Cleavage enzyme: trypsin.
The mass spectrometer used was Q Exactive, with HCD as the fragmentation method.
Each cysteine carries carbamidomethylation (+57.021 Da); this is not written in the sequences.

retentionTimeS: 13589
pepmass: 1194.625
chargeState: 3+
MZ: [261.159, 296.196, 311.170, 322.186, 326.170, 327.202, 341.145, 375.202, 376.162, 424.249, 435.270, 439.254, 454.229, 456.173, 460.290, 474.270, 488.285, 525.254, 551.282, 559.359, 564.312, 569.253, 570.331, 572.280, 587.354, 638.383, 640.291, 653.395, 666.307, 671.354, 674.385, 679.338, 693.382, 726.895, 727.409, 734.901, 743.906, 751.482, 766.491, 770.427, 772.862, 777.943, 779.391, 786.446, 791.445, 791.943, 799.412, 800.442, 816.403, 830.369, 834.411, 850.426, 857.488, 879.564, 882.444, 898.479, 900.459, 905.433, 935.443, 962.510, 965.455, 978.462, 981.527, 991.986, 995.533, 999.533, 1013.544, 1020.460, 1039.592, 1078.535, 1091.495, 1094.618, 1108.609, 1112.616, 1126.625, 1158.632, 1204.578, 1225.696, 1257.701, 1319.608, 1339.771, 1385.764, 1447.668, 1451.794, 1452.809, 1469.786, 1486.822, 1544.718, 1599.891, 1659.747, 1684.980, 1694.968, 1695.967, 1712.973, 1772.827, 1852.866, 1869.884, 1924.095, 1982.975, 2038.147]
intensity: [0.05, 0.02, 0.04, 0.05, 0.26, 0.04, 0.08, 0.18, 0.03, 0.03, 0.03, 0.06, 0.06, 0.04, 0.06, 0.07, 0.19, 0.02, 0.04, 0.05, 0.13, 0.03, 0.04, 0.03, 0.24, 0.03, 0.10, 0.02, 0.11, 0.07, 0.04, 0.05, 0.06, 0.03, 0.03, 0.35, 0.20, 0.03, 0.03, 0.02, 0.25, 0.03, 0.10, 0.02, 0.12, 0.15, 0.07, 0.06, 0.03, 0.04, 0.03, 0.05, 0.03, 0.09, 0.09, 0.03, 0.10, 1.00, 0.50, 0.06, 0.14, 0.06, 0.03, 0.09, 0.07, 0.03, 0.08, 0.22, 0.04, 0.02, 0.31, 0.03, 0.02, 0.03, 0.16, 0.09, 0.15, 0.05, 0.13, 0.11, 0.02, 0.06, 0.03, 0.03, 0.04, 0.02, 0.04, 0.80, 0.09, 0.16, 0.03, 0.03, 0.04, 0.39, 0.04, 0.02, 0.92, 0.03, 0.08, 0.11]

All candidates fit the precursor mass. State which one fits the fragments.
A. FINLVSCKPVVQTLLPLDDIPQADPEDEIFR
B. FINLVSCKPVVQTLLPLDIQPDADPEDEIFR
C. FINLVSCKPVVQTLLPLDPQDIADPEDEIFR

Answer: C, FINLVSCKPVVQTLLPLDPQDIADPEDEIFR. Matches (b and y ions) = 33 for A, 33 for B and 35 for C.

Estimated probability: 0.99
Peak labels: 322.186 -> y(2); 435.270 -> y(3); 564.312 -> y(4); 679.338 -> y(5); 905.433 -> y(7); 1020.460 -> y(8); 1091.495 -> y(9); 1204.578 -> y(10); 1319.608 -> y(11); 1447.668 -> y(12); 1544.718 -> y(13); 772.862 -> y(13)++; 1659.747 -> y(14); 830.369 -> y(14)++; 1772.827 -> y(15); 1869.884 -> y(16); 935.443 -> y(16)++; 1982.975 -> y(17); 991.986 -> y(17)++; 261.159 -> b(2); 375.202 -> b(3); 488.285 -> b(4); 587.354 -> b(5); 674.385 -> b(6); 834.411 -> b(7); 962.510 -> b(8); 1158.632 -> b(10); 1257.701 -> b(11); 1385.764 -> b(12); 693.382 -> b(12)++; 743.906 -> b(13)++; 1599.891 -> b(14); 800.442 -> b(14)++; 1712.973 -> b(15); 2038.147 -> b(18); 1852.866 -> y(16)-NH3; 570.331 -> b(5)-NH3; 816.403 -> b(7)-H2O; 1469.786 -> b(13)-NH3; 734.901 -> b(13)-H2O++; 791.445 -> b(14)-H2O++; 1694.968 -> b(15)-H2O; 460.290 -> a(4); 559.359 -> a(5); 1684.980 -> a(15); 296.196 -> internal PVV; 326.170 -> internal PLD; 327.202 -> internal NLV; 341.145 -> internal DPQ; 376.162 -> internal SCK; 439.254 -> internal LPLD; 454.229 -> internal LDPQ; 456.173 -> internal DPQD; 551.282 -> internal PLDPQ; 638.383 -> internal PVVQTL; 640.291 -> internal PQDIAD; 666.307 -> internal PLDPQD; 791.943 -> b(14)-H2O++ 13C; 1695.967 -> b(15)-H2O 13C